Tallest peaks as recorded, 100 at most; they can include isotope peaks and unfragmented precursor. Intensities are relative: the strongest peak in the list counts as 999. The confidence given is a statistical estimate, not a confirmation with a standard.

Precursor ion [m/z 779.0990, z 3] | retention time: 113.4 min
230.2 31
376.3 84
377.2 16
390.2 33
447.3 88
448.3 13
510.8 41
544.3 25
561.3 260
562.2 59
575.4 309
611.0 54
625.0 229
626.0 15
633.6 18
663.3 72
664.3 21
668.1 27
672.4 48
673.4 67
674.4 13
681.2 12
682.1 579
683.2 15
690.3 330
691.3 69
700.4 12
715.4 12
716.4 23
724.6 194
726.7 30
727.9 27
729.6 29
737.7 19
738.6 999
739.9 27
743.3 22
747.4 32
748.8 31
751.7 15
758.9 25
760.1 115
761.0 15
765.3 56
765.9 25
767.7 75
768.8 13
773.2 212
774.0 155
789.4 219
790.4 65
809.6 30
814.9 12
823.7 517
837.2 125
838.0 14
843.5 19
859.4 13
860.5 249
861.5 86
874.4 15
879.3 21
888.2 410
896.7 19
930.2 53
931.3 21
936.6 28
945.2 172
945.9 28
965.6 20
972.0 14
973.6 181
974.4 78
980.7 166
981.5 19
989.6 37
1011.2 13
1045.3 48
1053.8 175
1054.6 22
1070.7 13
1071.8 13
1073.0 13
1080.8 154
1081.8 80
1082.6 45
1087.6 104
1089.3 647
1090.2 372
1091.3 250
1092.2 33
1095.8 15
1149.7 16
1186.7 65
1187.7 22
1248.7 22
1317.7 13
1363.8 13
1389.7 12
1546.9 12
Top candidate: [TMT6plex]-C[Carbamidomethyl]SGEK[TMT6plex]EVNLAVENAK[TMT6plex]
Posterior probability: 0.99
Alternatives: none in contention
Mods: a TMT 6/10/11-plex tag on the N-terminus, carbamidomethylation on C1, a TMT 6/10/11-plex tag on K5 and a TMT 6/10/11-plex tag on K15
Molecular formula: C91[13C]12H174N23[15N]3O32S
Theoretical neutral mass: 2334.2822 Da
Bonds covered: 13 of 14
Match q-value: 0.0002
From protein: 4-trimethylaminobutyraldehyde dehydrogenase (Aldh9a1, Q9JLJ3)
Position in protein: 45-59
Observed mass: 2334.275 Da
Residues the ladder does not order: G3-E4
Peaks accounted for: 376.3: y1+, 447.3: y2+, 561.3: y3+, 690.3: y4+, 789.4: y5+, 860.5: y6+, 1087.6: y8+, 1186.7: y9+, 837.2: y11++, 930.2: y13++, 390.2: b1+, 663.3: b4+, 510.8: b5++, 575.4: b6++, 1248.7: b7+, 625.0: b7++, 682.1: b8++, 738.6: b9++, 774.0: b10++, 823.7: b11++, 888.2: b12++, 945.2: b13++, 980.7: b14++, 672.4: y4-H2O+, 973.6: y7+ or y14++, 773.2: precursor-H2O+++, 377.2: y1+ isotope, 448.3: y2+ isotope, 562.2: y3+ isotope, 664.3: b4+ isotope, 691.3: y4+ isotope, 790.4: y5+ isotope, 861.5: y6+ isotope, 1187.7: y9+ isotope

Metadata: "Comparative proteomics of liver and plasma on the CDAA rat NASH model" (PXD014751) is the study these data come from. Sample origin: Rattus norvegicus. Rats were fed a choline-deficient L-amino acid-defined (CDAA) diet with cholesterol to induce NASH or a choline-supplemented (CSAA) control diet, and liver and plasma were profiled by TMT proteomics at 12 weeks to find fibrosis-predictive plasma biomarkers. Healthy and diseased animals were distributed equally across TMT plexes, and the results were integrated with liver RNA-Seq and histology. The sample: strain: Han Wistar (RjHan:WI); time: 12 weeks on diet; diet: CDAA and CSAA animals mixed in one TMT plex. The digest was prepared with trypsin. Fragmentation: CID; instrument: Orbitrap Fusion Lumos. Expect fragment mass errors of up to 0.5 m/z.